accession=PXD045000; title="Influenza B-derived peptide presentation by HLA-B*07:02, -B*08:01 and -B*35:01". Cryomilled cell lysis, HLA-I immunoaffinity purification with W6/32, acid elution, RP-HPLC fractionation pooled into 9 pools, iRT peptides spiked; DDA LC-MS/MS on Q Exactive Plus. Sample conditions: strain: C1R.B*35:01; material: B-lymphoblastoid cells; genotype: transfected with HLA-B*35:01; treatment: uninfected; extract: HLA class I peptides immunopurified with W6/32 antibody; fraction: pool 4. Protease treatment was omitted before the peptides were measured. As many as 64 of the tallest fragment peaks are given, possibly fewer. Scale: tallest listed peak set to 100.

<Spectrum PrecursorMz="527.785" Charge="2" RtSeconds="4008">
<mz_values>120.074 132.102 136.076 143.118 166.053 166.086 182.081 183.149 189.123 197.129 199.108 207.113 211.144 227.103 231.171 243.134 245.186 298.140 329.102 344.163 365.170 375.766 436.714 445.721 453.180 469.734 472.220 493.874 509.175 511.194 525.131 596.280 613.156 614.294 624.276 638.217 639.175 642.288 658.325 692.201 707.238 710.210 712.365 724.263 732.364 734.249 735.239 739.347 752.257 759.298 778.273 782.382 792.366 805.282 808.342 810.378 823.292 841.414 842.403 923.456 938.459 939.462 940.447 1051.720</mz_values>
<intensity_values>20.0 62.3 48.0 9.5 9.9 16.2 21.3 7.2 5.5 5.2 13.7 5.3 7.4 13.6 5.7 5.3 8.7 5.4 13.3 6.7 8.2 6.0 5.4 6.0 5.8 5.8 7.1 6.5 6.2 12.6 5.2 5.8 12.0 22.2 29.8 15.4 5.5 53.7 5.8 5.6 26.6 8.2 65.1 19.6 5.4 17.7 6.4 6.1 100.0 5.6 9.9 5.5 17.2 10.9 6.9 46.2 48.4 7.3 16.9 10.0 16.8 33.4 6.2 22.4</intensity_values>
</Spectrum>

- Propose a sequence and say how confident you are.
  1. EFDHLPALL [fairly high]

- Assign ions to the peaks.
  {"132.102": "y1", "245.186": "y2", "511.194": "b4-H2O", "614.294": "a5", "624.276": "b5-H2O", "642.288": "b5", "739.347": "b6", "782.382": "a7", "792.366": "b7-H2O", "810.378": "b7", "923.456": "b8"}

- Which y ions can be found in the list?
  y1 and y2.

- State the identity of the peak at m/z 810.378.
  The peak at m/z 810.378 comes from b7, that is, the first 7 residues (EFDHLPA), charge 1+.

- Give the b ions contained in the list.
  b5, b6, b7 and b8.